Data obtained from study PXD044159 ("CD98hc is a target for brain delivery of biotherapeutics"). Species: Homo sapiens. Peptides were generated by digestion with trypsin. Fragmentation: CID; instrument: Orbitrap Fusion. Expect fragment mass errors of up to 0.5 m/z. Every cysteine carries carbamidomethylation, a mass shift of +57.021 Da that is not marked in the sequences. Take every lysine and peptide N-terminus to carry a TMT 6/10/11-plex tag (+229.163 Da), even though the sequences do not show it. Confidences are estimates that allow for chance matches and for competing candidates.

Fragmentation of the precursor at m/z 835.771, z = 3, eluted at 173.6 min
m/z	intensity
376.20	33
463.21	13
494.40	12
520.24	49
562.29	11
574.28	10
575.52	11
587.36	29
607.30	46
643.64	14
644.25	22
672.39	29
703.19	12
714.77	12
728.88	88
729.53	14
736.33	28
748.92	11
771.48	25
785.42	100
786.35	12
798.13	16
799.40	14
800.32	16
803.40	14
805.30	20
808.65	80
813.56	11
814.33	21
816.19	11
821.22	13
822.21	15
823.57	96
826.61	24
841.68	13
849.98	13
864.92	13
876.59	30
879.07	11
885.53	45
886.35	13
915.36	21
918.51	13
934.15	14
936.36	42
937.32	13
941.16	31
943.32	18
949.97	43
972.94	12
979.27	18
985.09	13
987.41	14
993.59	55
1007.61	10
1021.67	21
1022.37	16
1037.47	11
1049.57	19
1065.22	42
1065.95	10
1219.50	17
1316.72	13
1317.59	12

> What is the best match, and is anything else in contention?
SSEEMGHWLGLLLSESGSK, confident

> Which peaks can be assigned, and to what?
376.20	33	y1
463.21	13	y2
494.40	12	b7²⁺
520.24	49	y3
562.29	11	n/a
574.28	10	n/a
575.52	11	n/a
587.36	29	b8²⁺
607.30	46	y4
643.64	14	b9²⁺
644.25	22	n/a
672.39	29	b10²⁺
703.19	12	n/a
714.77	12	n/a
728.88	88	b11²⁺
729.53	14	n/a
736.33	28	y5
748.92	11	n/a
771.48	25	n/a
785.42	100	b12²⁺
786.35	12	n/a
798.13	16	n/a
799.40	14	n/a
800.32	16	n/a
803.40	14	n/a
805.30	20	n/a
808.65	80	n/a
813.56	11	n/a
814.33	21	n/a
816.19	11	n/a
821.22	13	n/a
822.21	15	n/a
823.57	96	y6
826.61	24	n/a
841.68	13	n/a
849.98	13	n/a
864.92	13	n/a
876.59	30	b14-H2O²⁺
879.07	11	n/a
885.53	45	b14²⁺
886.35	13	n/a
915.36	21	n/a
918.51	13	n/a
934.15	14	n/a
936.36	42	y7
937.32	13	y7 isotope
941.16	31	b15-H2O²⁺
943.32	18	n/a
949.97	43	b15²⁺
972.94	12	n/a
979.27	18	n/a
985.09	13	n/a
987.41	14	b7
993.59	55	b16²⁺
1007.61	10	n/a
1021.67	21	n/a
1022.37	16	n/a
1037.47	11	n/a
1049.57	19	y8
1065.22	42	b18²⁺
1065.95	10	n/a
1219.50	17	y10
1316.72	13	n/a
1317.59	12	n/a